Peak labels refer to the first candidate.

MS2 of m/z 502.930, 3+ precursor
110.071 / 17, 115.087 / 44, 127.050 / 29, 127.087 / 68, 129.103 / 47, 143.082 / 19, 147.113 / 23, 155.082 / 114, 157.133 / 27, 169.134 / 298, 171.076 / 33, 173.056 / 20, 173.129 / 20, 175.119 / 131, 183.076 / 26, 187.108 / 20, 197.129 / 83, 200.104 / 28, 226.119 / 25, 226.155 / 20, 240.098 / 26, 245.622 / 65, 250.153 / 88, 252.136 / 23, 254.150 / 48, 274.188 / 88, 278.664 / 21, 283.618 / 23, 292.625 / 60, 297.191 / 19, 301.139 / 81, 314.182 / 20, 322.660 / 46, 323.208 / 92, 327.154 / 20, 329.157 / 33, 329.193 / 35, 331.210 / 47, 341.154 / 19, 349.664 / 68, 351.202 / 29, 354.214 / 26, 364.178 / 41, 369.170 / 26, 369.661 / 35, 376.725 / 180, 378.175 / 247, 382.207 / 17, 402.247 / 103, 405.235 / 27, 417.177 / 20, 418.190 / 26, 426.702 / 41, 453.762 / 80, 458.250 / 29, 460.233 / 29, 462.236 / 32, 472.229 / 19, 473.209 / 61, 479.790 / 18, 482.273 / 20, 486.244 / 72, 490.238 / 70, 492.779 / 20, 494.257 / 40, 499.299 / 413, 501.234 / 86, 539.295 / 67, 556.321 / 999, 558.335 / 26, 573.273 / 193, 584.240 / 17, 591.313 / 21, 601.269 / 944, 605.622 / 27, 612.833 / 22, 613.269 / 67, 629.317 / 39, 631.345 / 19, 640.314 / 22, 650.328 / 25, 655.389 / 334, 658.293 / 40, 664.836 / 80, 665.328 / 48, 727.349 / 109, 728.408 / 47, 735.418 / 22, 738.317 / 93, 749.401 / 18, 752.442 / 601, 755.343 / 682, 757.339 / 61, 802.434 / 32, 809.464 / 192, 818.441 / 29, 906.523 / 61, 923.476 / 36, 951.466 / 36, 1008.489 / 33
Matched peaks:
- 175.119: y1 +R
- 274.188: y2 +V
- 331.210: y3 +G
- 402.247: y4 +A
- 499.299: y5 +P
- 250.153: y5^2
- 556.321: y6 +G
- 278.664: y6^2
- 655.389: y7 +V
- 752.442: y8 +P
- 376.725: y8^2
- 809.464: y9 +G
- 405.235: y9^2
- 906.523: y10 +P
- 453.762: y10^2
- 173.056: b2 +DG
- 329.157: b3 +R
- 473.209: b5 +SG
- 601.269: b6 +Q
- 301.139: b6^2
- 349.664: b7^2 +P
- 755.343: b8 +G
- 378.175: b8^2
- 426.702: b9^2 +P
- 951.466: b10 +V
- 1008.489: b11 +G
- 314.182: y3-NH3
- 482.273: y5-NH3
- 539.295: y6-NH3
- 735.418: y8-NH3
- 584.240: b6-NH3
- 292.625: b6-NH3^2
- 341.154: b7-NH3^2
- 738.317: b8-NH3
- 369.170: b8-H2O^2
- 369.661: b8-NH3^2
- 418.190: b9-NH3^2
- 573.273: a6
- 727.349: a8
- 923.476: a10
- 127.087: internal-PG-CO
- 155.082: internal-PG
- 169.134: internal-PV-CO
- 197.129: internal-PV
- 226.119: internal-QP
- 252.136: internal-PGP
- 254.150: internal-GPV
- 351.202: internal-PGPV
Peptide candidates:
#1 DGRSGQPGPVGPAGVR, 99%
Calculated monoisotopic mass: 1505.7699 Da
Explained intensity: 79%
Measured neutral mass: 1505.768 Da
Order taken from the database: D1-G2, S4-G5

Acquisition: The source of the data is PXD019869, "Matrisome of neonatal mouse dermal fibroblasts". The sample under study is from Mus musculus. Recorded for this sample: material: extracellular matrix deposited by neonatal dermal fibroblasts; genotype: wild type; extract: decellularized matrix, urea solubilized, deglycosylated, Lys-C/trypsin digest. Digestion protease: trypsin. Spectrometer: LTQ Orbitrap Velos.